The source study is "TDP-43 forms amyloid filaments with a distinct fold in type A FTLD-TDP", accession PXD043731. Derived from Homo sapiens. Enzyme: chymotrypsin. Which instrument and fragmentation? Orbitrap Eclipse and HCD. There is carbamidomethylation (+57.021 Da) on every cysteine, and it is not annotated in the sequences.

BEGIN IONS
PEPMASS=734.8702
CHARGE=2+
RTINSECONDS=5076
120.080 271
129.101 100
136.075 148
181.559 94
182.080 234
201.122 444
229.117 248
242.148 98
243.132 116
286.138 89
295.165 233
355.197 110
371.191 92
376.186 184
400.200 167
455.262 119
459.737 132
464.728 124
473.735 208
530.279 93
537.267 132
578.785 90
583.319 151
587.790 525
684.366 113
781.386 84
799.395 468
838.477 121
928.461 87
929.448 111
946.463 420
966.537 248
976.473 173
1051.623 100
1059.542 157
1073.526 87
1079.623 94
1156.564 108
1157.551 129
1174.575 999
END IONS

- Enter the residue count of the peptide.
  12 residues in total.

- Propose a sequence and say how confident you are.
  TPKQQTDFLDIY (0.99)

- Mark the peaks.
  120.080 (imm. F), 136.075 (imm. Y), 182.080 (y_1), 201.122 (internal-LD-CO), 229.117 (internal-LD), 295.165 (y_2), 376.186 (internal-DFL), 400.200 (b_7(2+)), 455.262 (b_4), 464.728 (b_8-H2O(2+)), 473.735 (b_8(2+)), 530.279 (b_9(2+)), 578.785 (b_10-H2O(2+)), 583.319 (b_5), 587.790 (b_10(2+)), 684.366 (b_6), 781.386 (b_7-H2O), 799.395 (b_7), 946.463 (b_8), 1059.542 (b_9), 1156.564 (b_10-H2O), 1157.551 (b_10-NH3), 1174.575 (b_10)